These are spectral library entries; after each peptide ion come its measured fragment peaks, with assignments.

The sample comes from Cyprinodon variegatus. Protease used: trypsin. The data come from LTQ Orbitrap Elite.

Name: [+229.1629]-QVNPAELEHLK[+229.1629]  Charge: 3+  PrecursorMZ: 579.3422
102.05 6 E immonium
110.07 48 H immonium
136.08 3
141.10 3 internal PA-CO
167.09 11
169.10 5 internal PA
173.15 3
175.12 5
186.15 3
203.11 3
215.14 2
215.15 3
221.10 3
223.16 5 internal HL-CO
230.17 28 tag ion
249.10 4 internal EH-H2O
251.15 5 internal HL
251.25 18
255.25 74
255.26 18
257.26 38
257.27 4
259.26 7
261.27 7
263.66 4
267.11 4 internal EH
269.16 3
298.14 6 internal PAE
305.12 3
330.23 5 a1
334.25 2
334.70 6
345.20 6
347.71 4
358.23 23 b1
361.18 3
376.28 43 y1
380.19 3 internal LEH
386.26 3
429.09 7
429.30 3 a2
430.29 5
457.30 20 b2
458.28 7
489.36 50 y2
557.35 11
570.34 3
571.34 100 b3
626.42 35 y3
630.40 6
642.38 4
668.39 3 b4
711.43 3 a5
739.43 16 b5
755.46 13 y4
840.47 8 a6
868.47 25 b6
868.54 3 y5
979.48 5
981.55 5 b7
997.58 3 y6
1110.59 4 b8
1153.98 2
1468.73 2
Estimated confidence: near certain

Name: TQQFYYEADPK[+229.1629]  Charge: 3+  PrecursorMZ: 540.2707
101.07 11 Q immonium
102.06 16 E immonium
115.09 8
120.08 9 F immonium
136.08 72 Y immonium
155.08 9
175.12 12
230.11 25 b2
230.17 45 tag ion
235.19 8
237.17 58 y2^2+
251.25 50
255.25 53
255.26 33
257.26 23
257.27 16
259.27 19
261.27 24
273.18 9
276.06 11
276.14 14 internal QF
327.22 14
358.17 22 b3
358.23 16
375.26 12
376.28 55 y1
388.25 19
429.09 67
473.33 100 y2
474.27 10
486.29 46
505.24 14 b4
588.35 11 y3
Estimated confidence: near certain

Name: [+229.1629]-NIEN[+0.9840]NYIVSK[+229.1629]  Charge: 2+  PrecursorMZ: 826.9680
110.07 2
136.08 5 Y immonium
141.38 2
141.95 2
153.10 2
155.13 2
168.14 2
172.59 2
173.15 3
175.12 4
186.15 7
188.16 4
199.70 2
230.17 51 tag ion
233.84 3
245.34 3
251.25 72
253.24 55
255.25 100
255.26 36
257.26 43
257.27 20
259.35 2
261.27 19
265.03 3
297.56 2
316.22 6 a1
344.21 22 b1
358.23 4
376.28 8 y1
393.14 3 internal N[+0.9840]NY
405.26 2
429.09 12
429.30 8 a2
429.79 2
445.72 5
448.70 2
457.30 8 b2
463.31 17 y2
558.34 2 a3
562.38 7 y3
571.28 2
586.34 9 b3
629.38 3
639.26 3
696.04 3
701.37 12 b4
706.19 3
728.34 6
747.25 3
759.85 3
815.41 22 b5
838.52 8 y5
904.12 3
950.47 5 a6
952.56 4 y6
978.47 4 b6
1196.65 4
1330.33 3
1427.21 4
1445.01 5
1477.06 4
1498.78 6
1552.94 4
Estimated confidence: near certain

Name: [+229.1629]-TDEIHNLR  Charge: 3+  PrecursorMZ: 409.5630
102.05 12 E immonium
110.07 79 H immonium
112.09 2 R-NH3 immonium
116.07 5
136.08 4
141.10 3
155.09 3
158.09 6 y1-NH3
166.06 4
173.15 2
175.12 31 y1
183.11 3
186.15 2
200.14 12 internal NL-CO
207.09 3
217.08 2
224.11 3 internal HN-CO
228.13 6 internal NL
230.17 22 tag ion
251.25 23
252.11 16 internal HN
253.24 34
253.25 17
255.25 33
255.26 16
257.26 28
257.27 15
259.27 15
261.64 3 y4-NH3^2+
271.18 3 y2-NH3
273.18 2
281.16 3
288.20 12 y2
303.22 3 a1
317.20 2
328.21 83
330.21 14
347.18 4
365.19 3 internal IHN
368.19 2
374.26 9
385.22 13 y3-NH3
402.25 47 y3
413.22 2 b5^2+
427.34 3
429.09 7
433.30 2
446.24 100 b2
515.30 3
522.28 8 y4-NH3
539.30 75 y4
547.29 40 a3
574.28 3
575.29 70 b3
652.39 2 y5
660.38 11 a4
662.37 3
674.36 2
688.37 11 b4
781.43 2 y6
817.49 29
896.45 2 y7
952.44 2
1236.56 2
Estimated confidence: near certain

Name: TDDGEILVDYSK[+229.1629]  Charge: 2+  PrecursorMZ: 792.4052
104.82 12
110.03 13
132.48 14
147.33 13
171.08 20
173.06 14
173.84 14
183.06 12
187.07 25
215.97 12
216.37 14
217.08 37 b2
227.18 13
228.06 12
230.17 81 tag ion
238.10 12
241.99 14
251.25 88
255.25 89
255.26 87
257.27 54
259.27 26
281.91 13
302.10 35 internal DGE
305.16 12
309.89 13
314.10 19 b3-H2O
332.11 21 b3
371.12 24 b4-H2O
376.28 50 y1
389.13 19 b4
412.50 14
417.13 27 internal DDGE
429.09 100
463.31 54 y2
490.18 28 a5
500.16 15 b5-H2O
503.75 14
518.18 23 b5
524.66 15
531.67 16
537.31 15
576.09 14
603.17 16
610.27 16
618.42 18
626.37 67 y3
660.73 16
690.96 16
741.40 67 y4
840.47 66 y5
881.23 20
883.25 18
946.71 21
976.53 23
1024.93 20
1069.49 19
1095.19 20
1119.89 21
1169.87 25
1209.46 22
1277.53 21
1478.61 24
1508.51 23
Estimated confidence: near certain